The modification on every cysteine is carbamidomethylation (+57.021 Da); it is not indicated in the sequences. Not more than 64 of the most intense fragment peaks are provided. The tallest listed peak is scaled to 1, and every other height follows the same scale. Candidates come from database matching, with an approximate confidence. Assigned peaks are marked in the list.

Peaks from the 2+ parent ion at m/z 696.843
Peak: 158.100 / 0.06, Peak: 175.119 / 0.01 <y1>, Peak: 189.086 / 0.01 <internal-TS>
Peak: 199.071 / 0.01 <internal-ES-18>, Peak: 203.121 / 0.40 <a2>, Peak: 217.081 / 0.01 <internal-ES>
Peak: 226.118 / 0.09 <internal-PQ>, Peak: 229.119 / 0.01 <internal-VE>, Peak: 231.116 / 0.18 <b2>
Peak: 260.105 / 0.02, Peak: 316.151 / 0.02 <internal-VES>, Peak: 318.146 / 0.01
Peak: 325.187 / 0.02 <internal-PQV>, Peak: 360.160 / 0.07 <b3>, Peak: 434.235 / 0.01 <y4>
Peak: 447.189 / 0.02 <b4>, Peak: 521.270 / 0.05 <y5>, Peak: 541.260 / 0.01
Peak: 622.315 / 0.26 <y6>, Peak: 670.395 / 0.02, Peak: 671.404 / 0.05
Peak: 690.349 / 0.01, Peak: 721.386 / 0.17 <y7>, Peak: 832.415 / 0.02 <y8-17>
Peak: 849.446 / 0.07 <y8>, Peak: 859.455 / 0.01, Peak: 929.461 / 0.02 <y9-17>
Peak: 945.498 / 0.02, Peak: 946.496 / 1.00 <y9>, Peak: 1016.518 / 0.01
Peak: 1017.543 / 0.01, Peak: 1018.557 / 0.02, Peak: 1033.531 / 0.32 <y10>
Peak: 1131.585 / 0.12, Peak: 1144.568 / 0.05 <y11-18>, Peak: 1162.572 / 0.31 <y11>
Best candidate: MVESPQVTSTTGR [near certain, 99%]
Chemical formula: C56H97N17O22S; Calculated monoisotopic mass: 1391.6715 Da; Precursor neutral mass: 1391.671 Da; Order taken from the database: M1-V2, T10-G12

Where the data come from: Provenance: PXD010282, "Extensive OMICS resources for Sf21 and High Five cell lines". The study covers Spodoptera frugiperda and Trichoplusia ni. Conditions of this sample: strain: High Five; material: cells; extract: tryptic peptides, high pH reversed-phase prefractionated; method: MaxQuant Andromeda peak list, HCD FTMS. Digestion enzyme: trypsin. Processing: isotope clusters collapsed and converted to charge 1; other peaks left as measured.